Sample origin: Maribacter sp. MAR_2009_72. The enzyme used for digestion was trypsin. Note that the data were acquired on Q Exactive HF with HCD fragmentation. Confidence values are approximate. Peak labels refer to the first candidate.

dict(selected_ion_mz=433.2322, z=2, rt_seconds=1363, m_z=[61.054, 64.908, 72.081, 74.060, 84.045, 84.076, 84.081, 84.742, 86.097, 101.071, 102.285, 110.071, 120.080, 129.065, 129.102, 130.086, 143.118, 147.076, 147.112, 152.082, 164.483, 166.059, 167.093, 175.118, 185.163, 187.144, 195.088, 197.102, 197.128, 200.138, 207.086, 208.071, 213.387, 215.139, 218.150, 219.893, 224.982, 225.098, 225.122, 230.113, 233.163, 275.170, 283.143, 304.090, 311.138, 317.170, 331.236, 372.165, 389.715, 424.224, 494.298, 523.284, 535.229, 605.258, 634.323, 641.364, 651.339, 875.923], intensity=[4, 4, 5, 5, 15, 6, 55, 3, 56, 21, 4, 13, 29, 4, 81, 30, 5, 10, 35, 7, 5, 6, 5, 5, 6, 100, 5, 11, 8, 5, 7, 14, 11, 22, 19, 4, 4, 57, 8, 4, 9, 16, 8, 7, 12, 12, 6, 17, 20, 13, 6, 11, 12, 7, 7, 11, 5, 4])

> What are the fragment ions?
84.081 [imm. K-NH3]; 86.097 [imm. L/I]; 110.071 [imm. H]; 120.080 [imm. F]; 129.102 [y1-H2O]; 130.086 [y1-NH3]; 147.112 [y1]; 197.102 [a2]; 200.138 [y2-H2O]; 207.086 [b2-H2O]; 218.150 [y2]; 225.098 [b2]; 331.236 [y3]; 372.165 [b3]; 389.715 [y6²⁺]; 424.224 [p-H2O²⁺]; 494.298 [y4]; 535.229 [b4]; 641.364 [y5]

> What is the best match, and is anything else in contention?
SHFYLAK, 0.99

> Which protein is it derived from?
Isocitrate dehydrogenase [NADP] (V1I91_12675, A0ABU7IVR0, Maribacter cobaltidurans), residues 658 to 664; it is shared, with other genes numbering 1.